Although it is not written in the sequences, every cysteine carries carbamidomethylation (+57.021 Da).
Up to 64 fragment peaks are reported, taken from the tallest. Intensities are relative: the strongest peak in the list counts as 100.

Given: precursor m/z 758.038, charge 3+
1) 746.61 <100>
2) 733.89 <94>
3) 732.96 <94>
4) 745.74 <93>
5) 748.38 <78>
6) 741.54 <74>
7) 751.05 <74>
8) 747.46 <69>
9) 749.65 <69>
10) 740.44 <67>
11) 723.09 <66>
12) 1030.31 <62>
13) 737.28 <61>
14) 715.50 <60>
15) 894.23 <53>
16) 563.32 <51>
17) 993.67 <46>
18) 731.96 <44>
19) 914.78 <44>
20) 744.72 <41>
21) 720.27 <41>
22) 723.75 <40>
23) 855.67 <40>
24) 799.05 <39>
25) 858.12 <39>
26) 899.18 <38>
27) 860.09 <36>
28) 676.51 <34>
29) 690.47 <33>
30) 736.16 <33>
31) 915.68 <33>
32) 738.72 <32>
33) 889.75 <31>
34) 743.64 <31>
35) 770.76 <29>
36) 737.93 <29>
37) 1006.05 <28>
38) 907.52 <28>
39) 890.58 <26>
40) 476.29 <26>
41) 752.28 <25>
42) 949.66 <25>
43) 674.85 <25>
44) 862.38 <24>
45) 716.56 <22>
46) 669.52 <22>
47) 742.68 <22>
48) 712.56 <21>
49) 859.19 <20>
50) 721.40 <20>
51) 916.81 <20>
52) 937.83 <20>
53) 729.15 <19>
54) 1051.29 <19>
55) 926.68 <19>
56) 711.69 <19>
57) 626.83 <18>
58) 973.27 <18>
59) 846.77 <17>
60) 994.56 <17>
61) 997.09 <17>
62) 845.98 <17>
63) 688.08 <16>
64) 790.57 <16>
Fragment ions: 476.29 = y4, 563.32 = y5, 626.83 = b11^2, 676.51 = y6, 720.27 = y19^3, 799.05 = b14^2, 855.67 = b15^2, 858.12 = y14^2, 899.18 = b16^2, 907.52 = y8, 914.78 = y15^2, 993.67 = y17^2, 997.09 = b18-H2O^2, 1006.05 = b18^2, 1051.29 = y18^2
First choice: NGDGTIDFREFICALSITSR (99%)
Chemical formula: C97H154N28O33S
Calculated mass: 2271.0954 Da
Intensity explained: 21%
Protein: Visinin-like protein 1 (Vsnl1, P62761)
Position in protein: 75-94
Taxon: Mus musculus
Order not shown by the fragments: G4-T5, D7-F11, C13-A14, I17-T18, S19-R20

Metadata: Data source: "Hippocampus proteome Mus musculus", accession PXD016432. The sample is from Mus musculus. Peptides were produced with trypsin as the protease. Peptides were fragmented with CID and the spectra were recorded on Orbitrap Fusion ETD. Fragment m/z values are accurate only to about 0.5.